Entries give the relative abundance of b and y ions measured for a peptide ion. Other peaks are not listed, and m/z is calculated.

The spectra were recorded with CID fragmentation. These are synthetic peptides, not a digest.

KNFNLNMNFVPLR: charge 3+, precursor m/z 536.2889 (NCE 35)
BEGIN PEAKS
175.119  4 [y1]
193.132  4 [y3^2]
242.666  7 [y4^2]
288.203  5 [y2]
309.174  1 [b5^2]
316.200  4 [y5^2]
366.195  5 [b6^2]
373.221  7 [y6^2]
385.256  100 [y3]
390.214  3 [b3]
431.716  10 [b7^2]
438.742  12 [y7^2]
484.324  49 [y4]
488.737  14 [b8^2]
495.763  9 [y8^2]
504.257  19 [b4]
552.305  2 [y9^2]
562.271  46 [b9^2]
609.327  4 [y10^2]
611.805  37 [b10^2]
617.341  9 [b5]
631.393  37 [y5]
660.332  3 [b11^2]
682.861  3 [y11^2]
716.874  3 [b12^2]
731.383  19 [b6]
739.882  9 [y12^2]
745.436  18 [y6]
862.424  8 [b7]
876.476  3 [y7]
976.467  4 [b8]
990.519  1 [y8]
1123.535  2 [b9]
1217.646  1 [y10]
1222.604  1 [b10]
END PEAKS

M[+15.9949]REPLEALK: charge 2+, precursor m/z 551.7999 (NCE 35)
BEGIN PEAKS
260.197  21 [y2]
265.623  2 [b4^2]
287.184  2 [y5^2]
304.144  4 [b2]
322.165  3 [b5^2]
331.234  51 [y3]
386.687  18 [b6^2]
400.232  3 [y7^2]
422.205  54 [b7^2]
433.186  20 [b3]
460.277  11 [y4]
478.747  10 [b8^2]
530.239  4 [b4]
573.361  1 [y5]
643.323  19 [b5]
670.413  32 [y6]
772.366  75 [b6]
799.456  11 [y7]
843.403  99 [b7]
955.557  1 [y8]
956.487  100 [b8]
END PEAKS

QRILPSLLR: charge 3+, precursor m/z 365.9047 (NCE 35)
BEGIN PEAKS
143.087  1 [b2^2]
144.605  1 [y2^2]
175.119  2 [y1]
199.629  4 [b3^2]
201.147  2 [y3^2]
256.171  69 [b4^2]
285.167  11 [b2]
288.203  13 [y2]
293.190  100 [y5^2]
304.698  12 [b5^2]
348.214  9 [b6^2]
349.732  2 [y6^2]
398.251  34 [b3]
401.287  8 [y3]
404.756  5 [b7^2]
406.274  1 [y7^2]
461.298  2 [b8^2]
484.324  1 [y8^2]
488.319  14 [y4]
511.335  76 [b4]
585.372  33 [y5]
608.388  1 [b5]
695.420  1 [b6]
698.456  1 [y6]
808.504  1 [b7]
811.540  1 [y7]
END PEAKS

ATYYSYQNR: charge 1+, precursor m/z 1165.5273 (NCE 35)
BEGIN PEAKS
336.155  4 [b3]
417.220  22 [y3]
499.219  34 [b4]
580.284  97 [y4]
586.251  43 [b5]
667.316  86 [y5]
749.314  29 [b6]
830.379  86 [y6]
877.373  34 [b7]
991.416  17 [b8]
993.442  100 [y7]
1094.490  23 [y8]
END PEAKS

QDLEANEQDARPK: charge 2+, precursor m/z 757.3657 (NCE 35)
BEGIN PEAKS
244.093  15 [b2]
244.166  15 [y2]
357.177  7 [b3]
400.267  11 [y3]
422.220  1 [y7^2]
471.304  67 [y4]
479.241  3 [y8^2]
486.219  7 [b4]
514.760  18 [y9^2]
557.257  4 [b5]
579.281  11 [y10^2]
586.331  18 [y5]
635.787  100 [b11^2]
635.823  100 [y11^2]
671.299  2 [b6]
684.313  15 [b12^2]
693.336  13 [y12^2]
714.389  24 [y6]
800.342  5 [b7]
843.432  17 [y7]
928.401  2 [b8]
957.475  26 [y8]
1028.512  40 [y9]
1043.428  20 [b9]
1114.465  3 [b10]
1157.555  17 [y10]
1270.566  29 [b11]
1270.639  29 [y11]
1367.619  1 [b12]
1385.666  1 [y12]
END PEAKS

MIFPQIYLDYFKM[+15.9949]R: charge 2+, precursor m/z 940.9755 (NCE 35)
BEGIN PEAKS
322.154  1 [y2]
392.200  2 [b3]
450.249  2 [y3]
489.253  1 [b4]
494.750  1 [y7^2]
576.281  1 [y8^2]
597.318  4 [y4]
617.312  3 [b5]
632.823  2 [y9^2]
730.396  12 [b6]
745.379  100 [y11^2]
760.381  17 [y5]
780.402  1 [b12^2]
818.913  61 [y12^2]
853.920  1 [b13^2]
875.408  12 [y6]
875.455  12 [y13^2]
893.459  5 [b7]
988.492  10 [y7]
1006.543  3 [b8]
1121.570  4 [b9]
1151.555  24 [y8]
1264.639  8 [y9]
1284.633  1 [b10]
1392.698  2 [y10]
1431.702  1 [b11]
1489.751  15 [y11]
1559.797  1 [b12]
1636.819  1 [y12]
1706.832  1 [b13]
1749.903  1 [y13]
END PEAKS

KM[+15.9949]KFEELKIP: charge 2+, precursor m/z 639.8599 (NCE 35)
BEGIN PEAKS
229.155  2 [y2]
276.138  1 [b2]
300.192  1 [y5^2]
357.250  1 [y3]
404.233  1 [b3]
405.197  1 [b6^2]
438.247  1 [y7^2]
470.334  2 [y4]
502.295  2 [y8^2]
525.786  14 [b8^2]
551.301  7 [b4]
582.328  100 [b9^2]
599.376  4 [y5]
680.344  2 [b5]
728.419  2 [y6]
809.386  4 [b6]
875.487  2 [y7]
922.470  4 [b7]
1003.582  1 [y8]
1050.565  5 [b8]
1150.618  2 [y9]
1163.649  5 [b9]
END PEAKS